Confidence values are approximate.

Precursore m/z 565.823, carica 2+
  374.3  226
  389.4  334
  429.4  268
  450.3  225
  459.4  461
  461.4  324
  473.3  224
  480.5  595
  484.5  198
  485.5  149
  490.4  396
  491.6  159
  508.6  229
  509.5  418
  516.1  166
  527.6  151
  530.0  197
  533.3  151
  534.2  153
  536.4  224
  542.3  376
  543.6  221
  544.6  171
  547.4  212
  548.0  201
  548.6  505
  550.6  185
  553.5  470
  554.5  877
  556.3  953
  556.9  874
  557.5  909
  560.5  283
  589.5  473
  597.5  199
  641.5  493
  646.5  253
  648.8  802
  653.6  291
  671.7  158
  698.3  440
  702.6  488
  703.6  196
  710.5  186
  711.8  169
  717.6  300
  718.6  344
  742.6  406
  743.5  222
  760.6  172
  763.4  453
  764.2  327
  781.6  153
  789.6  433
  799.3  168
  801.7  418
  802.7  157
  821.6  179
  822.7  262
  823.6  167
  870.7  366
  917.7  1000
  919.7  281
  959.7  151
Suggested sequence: DTIVLVTGANK (near certain)
Mods: none | Calculated monoisotopic mass: 1129.6343 Da | Bond coverage: 7 of 10 | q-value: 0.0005 | Source protein: Uncharacterized protein (SELMODRAFT_126117, D8SVT2) | Protein positions: 6-16 | Neutral mass: 1129.631 Da
Interpreted peaks:
  389.4 y4
  429.4 b4
  490.4 y5
  491.6 y5 M+1
  508.6 y10^2
  556.9 precursor-18^2
  589.5 y6
  641.5 b6
  702.6 y7
  703.6 y7 M+1
  742.6 b7
  743.5 b7 M+1
  781.6 b8-18
  801.7 y8
  802.7 y8 M+1
  870.7 b9

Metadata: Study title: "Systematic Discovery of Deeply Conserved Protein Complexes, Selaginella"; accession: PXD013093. The sample was sourced from Selaginella moellendorffii. Experimental condition: run type: fraction series; material: green tissue; extract: native protein extract, size exclusion chromatography; fraction: SEC fraction 23. Cleaved with trypsin. Source instrument: Orbitrap Fusion Lumos. Fragment tolerance: 0.5 m/z.